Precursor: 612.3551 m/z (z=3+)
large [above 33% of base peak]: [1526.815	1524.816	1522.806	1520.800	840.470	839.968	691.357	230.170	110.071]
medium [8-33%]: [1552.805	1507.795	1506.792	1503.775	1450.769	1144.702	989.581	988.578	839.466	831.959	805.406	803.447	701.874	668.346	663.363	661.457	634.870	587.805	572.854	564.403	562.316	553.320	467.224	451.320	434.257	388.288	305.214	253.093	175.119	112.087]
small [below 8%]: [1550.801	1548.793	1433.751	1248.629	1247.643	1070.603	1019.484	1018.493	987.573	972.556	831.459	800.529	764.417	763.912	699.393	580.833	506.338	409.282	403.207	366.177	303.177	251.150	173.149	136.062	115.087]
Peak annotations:
| m/z | ion |
|---|---|
| 451.320 | y1 |
| 564.403 | y2 |
| 661.457 | y3 |
| 409.282 | y4++ |
| 1144.702 | y7 |
| 572.854 | y7++ |
| 434.257 | b1 |
| 562.316 | b2 |
| 691.357 | b3 |
| 1018.493 | b6 |
| 587.805 | b7++ |
| 800.529 | y4-NH3 |
| 663.363 | a3 |
| 112.087 | immonium R-NH3 |
| 305.214 | whole tag |
Proposed sequence: [+304.2071]-EQEPTERPLK[+304.2071]
Reliability: very strong, 99%
Other possibilities: n/a
PTMs: a TMTpro tag on the N-terminus and a TMTpro tag on K10
Chemical formula: C68[13C]14H137N17[15N]4O25
Calculated monoisotopic mass: 1834.0446 Da
Protein's organism: Homo sapiens
Measured neutral mass: 1834.043 Da

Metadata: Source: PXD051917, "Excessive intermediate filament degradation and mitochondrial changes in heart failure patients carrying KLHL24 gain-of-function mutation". Species sampled: Homo sapiens. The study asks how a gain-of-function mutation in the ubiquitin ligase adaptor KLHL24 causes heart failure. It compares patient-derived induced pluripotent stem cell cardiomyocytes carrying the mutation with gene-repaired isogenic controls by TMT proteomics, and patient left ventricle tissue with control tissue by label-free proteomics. Protein digestion was performed with trypsin. Spectra were recorded on Orbitrap Exploris 480 using HCD fragmentation.